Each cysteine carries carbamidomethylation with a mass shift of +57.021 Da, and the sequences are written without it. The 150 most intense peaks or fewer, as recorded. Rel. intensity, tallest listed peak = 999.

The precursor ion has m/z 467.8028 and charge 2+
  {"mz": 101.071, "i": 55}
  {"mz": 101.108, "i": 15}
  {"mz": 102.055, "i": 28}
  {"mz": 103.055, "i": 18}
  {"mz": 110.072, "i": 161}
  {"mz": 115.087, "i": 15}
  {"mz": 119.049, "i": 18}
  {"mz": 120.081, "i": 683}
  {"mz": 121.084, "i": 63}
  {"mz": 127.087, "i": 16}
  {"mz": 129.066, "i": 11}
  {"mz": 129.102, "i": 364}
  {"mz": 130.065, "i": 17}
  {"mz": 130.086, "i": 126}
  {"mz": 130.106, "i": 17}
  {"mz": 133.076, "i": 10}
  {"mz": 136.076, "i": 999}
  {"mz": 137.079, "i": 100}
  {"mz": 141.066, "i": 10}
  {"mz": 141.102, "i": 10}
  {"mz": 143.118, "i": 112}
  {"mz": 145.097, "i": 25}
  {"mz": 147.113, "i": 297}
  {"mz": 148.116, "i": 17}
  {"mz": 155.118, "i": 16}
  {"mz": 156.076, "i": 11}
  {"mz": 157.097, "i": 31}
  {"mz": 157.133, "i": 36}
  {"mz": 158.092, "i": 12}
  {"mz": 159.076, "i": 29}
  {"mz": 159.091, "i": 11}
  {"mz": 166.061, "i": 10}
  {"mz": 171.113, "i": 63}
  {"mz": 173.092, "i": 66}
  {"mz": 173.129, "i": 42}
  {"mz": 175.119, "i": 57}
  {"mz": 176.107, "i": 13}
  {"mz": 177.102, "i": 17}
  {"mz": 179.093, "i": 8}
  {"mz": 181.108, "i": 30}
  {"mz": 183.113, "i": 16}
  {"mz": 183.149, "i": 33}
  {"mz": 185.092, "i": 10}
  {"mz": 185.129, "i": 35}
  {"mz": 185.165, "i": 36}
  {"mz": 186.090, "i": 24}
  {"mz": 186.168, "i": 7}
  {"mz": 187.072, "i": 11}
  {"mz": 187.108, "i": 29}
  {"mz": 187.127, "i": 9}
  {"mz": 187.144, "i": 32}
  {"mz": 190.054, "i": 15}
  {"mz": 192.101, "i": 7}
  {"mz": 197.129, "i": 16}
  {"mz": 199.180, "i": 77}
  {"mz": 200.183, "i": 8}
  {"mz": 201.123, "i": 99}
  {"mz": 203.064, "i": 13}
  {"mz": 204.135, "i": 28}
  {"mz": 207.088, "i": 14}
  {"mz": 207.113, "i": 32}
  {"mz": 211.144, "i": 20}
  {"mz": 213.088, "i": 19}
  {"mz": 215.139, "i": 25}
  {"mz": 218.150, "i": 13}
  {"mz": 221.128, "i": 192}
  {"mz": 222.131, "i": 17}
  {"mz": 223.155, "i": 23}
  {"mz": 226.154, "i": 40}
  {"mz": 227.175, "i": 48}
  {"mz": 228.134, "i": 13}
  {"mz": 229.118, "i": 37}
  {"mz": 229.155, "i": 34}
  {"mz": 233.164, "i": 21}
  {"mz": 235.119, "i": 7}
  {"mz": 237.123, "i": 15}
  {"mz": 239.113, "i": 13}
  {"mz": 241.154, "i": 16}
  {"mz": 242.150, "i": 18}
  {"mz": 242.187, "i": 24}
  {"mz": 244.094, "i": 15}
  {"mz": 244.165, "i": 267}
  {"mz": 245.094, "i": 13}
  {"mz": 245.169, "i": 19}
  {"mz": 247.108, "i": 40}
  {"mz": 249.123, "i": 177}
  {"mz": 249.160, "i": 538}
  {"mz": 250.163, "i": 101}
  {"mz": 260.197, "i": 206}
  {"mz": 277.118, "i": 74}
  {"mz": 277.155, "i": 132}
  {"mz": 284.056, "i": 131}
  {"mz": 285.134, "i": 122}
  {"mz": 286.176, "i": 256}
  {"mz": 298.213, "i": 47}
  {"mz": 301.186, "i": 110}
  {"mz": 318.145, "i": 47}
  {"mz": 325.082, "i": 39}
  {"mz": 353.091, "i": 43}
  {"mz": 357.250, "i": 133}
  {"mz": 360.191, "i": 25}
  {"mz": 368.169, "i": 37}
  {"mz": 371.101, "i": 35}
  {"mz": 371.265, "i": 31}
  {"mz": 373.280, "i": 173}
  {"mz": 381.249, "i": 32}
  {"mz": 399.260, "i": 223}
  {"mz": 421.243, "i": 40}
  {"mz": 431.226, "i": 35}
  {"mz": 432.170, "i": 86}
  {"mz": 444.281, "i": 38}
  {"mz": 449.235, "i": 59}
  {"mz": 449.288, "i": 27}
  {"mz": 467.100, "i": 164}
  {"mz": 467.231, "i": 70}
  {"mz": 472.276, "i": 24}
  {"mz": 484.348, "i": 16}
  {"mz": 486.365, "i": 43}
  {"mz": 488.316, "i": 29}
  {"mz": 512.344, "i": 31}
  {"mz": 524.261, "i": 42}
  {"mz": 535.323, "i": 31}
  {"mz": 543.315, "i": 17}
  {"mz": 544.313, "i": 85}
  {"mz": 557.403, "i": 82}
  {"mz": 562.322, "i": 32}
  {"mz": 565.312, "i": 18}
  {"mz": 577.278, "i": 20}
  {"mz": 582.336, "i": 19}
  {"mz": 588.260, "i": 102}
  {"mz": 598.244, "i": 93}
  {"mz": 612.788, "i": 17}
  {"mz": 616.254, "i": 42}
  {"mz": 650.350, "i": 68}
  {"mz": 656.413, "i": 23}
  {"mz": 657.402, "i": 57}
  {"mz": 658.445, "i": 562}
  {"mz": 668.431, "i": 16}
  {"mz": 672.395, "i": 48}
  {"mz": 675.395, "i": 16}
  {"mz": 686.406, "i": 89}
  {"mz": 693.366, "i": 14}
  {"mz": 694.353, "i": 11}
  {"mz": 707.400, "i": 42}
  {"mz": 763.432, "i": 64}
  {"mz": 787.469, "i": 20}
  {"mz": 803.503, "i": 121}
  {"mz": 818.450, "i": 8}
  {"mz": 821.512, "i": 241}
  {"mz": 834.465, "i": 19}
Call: IYTAILLK
Reliability: firm, 99%
Close rivals: n/a
Mods: none; Calculated mass: 933.5899 Da; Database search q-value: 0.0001; Taxon: Danio rerio
Annotation:
* 147.113 = y1
* 260.197 = y2
* 373.280 = y3
* 486.365 = y4
* 557.403 = y5
* 658.445 = y6
* 821.512 = y7
* 277.155 = b2
* 449.235 = b4
* 562.322 = b5
* 129.102 = y1-H2O
* 130.086 = y1-NH3
* 242.187 = y2-H2O
* 803.503 = y7-H2O
* 360.191 = b3-H2O
* 431.226 = b4-H2O
* 544.313 = b5-H2O
* 657.402 = b6-H2O
* 249.160 = a2
* 421.243 = a4
* 145.097 = int. TA-CO
* 157.133 = int. AI-CO
* 173.092 = int. TA
* 185.129 = int. AI
* 199.180 = int. IL-CO
* 227.175 = int. IL
* 286.176 = int. TAI
* 298.213 = int. AIL
* 399.260 = int. TAIL
* 101.108 = immonium K
* 136.076 = immonium Y
* 130.106 = y1-H2O M+1
* 137.079 = immonium Y M+1
* 148.116 = y1 M+1
* 200.183 = int. IL-CO M+1
* 250.163 = a2 M+1

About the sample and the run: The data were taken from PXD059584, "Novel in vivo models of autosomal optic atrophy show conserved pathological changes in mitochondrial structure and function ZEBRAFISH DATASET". The material is from Danio rerio. Experimental condition: material: larval heads. Protease for the digest: trypsin. Recorded on Q Exactive. Peaks come from MaxQuant's processed lists, in which most multiply charged fragments are given as 1+.